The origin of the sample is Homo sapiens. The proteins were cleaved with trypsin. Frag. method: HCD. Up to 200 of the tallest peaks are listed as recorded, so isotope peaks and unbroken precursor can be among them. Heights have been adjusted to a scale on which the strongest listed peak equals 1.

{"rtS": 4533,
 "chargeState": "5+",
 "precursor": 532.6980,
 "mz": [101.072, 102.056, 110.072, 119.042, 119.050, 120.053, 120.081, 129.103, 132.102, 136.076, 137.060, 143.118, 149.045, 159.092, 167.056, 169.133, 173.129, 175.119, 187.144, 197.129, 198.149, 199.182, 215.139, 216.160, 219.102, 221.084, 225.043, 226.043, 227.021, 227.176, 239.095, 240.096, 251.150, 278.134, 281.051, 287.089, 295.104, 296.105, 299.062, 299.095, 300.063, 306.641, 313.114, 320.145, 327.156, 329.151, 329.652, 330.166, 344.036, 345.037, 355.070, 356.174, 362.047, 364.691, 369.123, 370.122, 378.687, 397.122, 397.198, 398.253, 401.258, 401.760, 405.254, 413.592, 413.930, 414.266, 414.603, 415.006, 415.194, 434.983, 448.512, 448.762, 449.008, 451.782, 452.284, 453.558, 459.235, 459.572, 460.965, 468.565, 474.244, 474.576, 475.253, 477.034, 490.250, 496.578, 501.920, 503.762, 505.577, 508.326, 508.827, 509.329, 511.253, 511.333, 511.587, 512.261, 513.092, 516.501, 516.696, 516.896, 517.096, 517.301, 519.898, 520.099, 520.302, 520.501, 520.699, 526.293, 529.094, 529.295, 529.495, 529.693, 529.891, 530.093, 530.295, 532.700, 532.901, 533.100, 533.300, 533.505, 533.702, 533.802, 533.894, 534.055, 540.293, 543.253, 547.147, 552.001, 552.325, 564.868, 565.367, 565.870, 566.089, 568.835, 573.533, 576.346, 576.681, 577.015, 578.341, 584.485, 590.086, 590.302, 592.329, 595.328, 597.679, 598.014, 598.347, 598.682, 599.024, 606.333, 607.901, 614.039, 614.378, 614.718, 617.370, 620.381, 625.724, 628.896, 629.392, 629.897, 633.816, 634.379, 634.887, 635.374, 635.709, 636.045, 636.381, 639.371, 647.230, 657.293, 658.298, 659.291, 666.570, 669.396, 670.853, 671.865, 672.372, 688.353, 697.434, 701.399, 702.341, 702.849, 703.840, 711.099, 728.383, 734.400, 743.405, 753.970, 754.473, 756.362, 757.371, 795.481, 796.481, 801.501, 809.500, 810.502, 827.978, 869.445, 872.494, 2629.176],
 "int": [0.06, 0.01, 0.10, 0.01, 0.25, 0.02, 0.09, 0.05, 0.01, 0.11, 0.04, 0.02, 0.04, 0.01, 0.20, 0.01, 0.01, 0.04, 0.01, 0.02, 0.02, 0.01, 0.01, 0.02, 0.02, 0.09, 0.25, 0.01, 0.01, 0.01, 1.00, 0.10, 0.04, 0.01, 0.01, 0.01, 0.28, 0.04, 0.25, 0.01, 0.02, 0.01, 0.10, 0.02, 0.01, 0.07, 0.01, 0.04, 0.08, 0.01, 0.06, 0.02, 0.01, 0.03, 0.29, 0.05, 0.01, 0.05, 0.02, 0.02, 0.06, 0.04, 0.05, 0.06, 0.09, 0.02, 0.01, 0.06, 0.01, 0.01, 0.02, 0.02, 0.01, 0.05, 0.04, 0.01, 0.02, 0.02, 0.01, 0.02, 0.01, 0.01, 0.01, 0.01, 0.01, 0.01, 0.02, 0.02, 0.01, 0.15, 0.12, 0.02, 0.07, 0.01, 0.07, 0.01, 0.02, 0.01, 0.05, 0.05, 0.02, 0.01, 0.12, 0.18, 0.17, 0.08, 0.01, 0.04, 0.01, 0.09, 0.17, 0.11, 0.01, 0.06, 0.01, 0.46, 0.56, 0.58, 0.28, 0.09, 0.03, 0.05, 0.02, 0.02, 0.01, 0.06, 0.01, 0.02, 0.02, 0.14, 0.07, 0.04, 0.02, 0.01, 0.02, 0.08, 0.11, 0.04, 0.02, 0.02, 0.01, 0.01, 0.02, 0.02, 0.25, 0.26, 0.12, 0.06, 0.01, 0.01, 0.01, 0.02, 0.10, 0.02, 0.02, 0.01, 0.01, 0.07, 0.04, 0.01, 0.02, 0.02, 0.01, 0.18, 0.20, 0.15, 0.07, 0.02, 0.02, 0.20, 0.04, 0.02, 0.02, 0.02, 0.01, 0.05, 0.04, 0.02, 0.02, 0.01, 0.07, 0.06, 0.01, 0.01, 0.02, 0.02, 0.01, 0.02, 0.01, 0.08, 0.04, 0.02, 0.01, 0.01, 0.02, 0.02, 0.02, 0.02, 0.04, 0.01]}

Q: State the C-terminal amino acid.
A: Arginine, written R.

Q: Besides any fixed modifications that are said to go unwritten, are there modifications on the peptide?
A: Yes, the following: oxidation on M9.

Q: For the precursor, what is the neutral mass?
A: Applying (m/z − 1.00728) × 5 yields 2658.454 Da.

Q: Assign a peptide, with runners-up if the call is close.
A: EREQNVLHM[Oxidation]LHQILTPFLLRR
How sure: confident

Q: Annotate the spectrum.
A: 175.119 is y1, 801.501 is y6, 401.258 is y6++, 451.782 is y7++, 508.326 is y8++, 564.868 is y9++, 628.896 is y10++, 697.434 is y11++, 753.970 is y12++, 552.001 is y13+++, 597.679 is y14+++, 635.374 is y15+++, 415.194 is b3, 543.253 is b4, 657.293 is b5, 329.151 is b5++, 756.362 is b6, 378.687 is b6++, 869.445 is b7, 503.762 is b8++, 633.816 is b10++, 702.341 is b11++, 468.565 is b11+++, 511.253 is b12+++, 620.381 is y10-NH3++, 320.145 is b5-H2O++, 102.056 is a1, 519.898 is precursor-CH4SO^5, 529.094 is precursor-H2O^5, 529.295 is precursor-NH3^5, 532.700 is precursor^5, 101.072 is Q immonium, 110.072 is H immonium, 120.081 is F immonium, 329.652 is b5++ isotope, 401.760 is y6++ isotope, 452.284 is y7++ isotope, 508.827 is y8++ isotope, 509.329 is y8++ 2nd isotope, 511.587 is b12+++ isotope, 520.099 is precursor-CH4SO^5 isotope, 520.302 is precursor-CH4SO^5 2nd isotope, 520.501 is precursor-CH4SO^5 3rd isotope, 529.495 is precursor-NH3^5 isotope, 529.693 is precursor-NH3^5 2nd isotope, 529.891 is precursor-NH3^5 3rd isotope, 532.901 is precursor^5 isotope, 533.100 is precursor^5 2nd isotope, 533.300 is precursor^5 3rd isotope, 565.367 is y9++ isotope, 565.870 is y9++ 2nd isotope, 598.014 is y14+++ isotope, 598.347 is y14+++ 2nd isotope, 598.682 is y14+++ 3rd isotope, 629.392 is y10++ isotope, 629.897 is y10++ 2nd isotope, 635.709 is y15+++ isotope, 636.045 is y15+++ 2nd isotope, 636.381 is y15+++ 3rd isotope, 658.298 is b5 isotope, 702.849 is b11++ isotope, 754.473 is y12++ isotope, 757.371 is b6 isotope

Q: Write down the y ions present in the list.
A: y1, y6, y7, y8, y9, y10, y11, y12, y13, y14 and y15.

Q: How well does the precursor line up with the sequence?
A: The error is -0.2 ppm relative to the theoretical m/z of 532.6981.

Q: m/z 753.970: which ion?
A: The peak at m/z 753.970 comes from y12++, that is, the last 12 residues (LHQILTPFLLRR), charge 2+.

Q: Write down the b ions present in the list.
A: b3, b4, b5, b6, b7, b8, b10, b11 and b12.